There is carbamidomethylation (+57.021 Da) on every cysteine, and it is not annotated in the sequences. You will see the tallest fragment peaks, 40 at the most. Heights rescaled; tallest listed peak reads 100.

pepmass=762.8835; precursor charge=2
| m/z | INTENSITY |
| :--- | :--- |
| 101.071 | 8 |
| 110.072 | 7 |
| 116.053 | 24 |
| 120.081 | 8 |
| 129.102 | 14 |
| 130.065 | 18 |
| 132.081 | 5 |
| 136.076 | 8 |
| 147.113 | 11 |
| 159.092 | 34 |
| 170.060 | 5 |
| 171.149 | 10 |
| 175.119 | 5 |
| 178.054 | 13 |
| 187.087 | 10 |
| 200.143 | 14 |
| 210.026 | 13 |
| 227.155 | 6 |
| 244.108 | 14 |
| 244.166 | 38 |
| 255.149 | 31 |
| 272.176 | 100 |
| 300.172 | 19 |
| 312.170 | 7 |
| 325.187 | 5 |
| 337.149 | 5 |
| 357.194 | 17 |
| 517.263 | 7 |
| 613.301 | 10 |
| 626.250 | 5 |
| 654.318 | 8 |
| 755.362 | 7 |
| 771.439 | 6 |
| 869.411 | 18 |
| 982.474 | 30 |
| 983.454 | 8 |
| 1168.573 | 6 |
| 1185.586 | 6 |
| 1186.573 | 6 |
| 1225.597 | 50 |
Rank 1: WGLAEVNPEAWPR, probability 90%
Modifications: none | Elemental formula: C71H101N19O19 | Intensity explained: 36% | Observed mass: 1523.752 Da | Stretches of unproven order: W1-G2, A4-V6, N7-W11
Interpreted peaks: 159.092 = Imm-W | 175.119 = y1 | 244.108 = b2 | 255.149 = y2-NH3 | 272.176 = y2 | 357.194 = b3 | 869.411 = y7 | 1168.573 = y10

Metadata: enzyme=trypsin. Measurements were performed with Orbitrap Fusion as the instrument. The peak lists were processed by MaxQuant, which moves fragments of known charge to their 1+ m/z.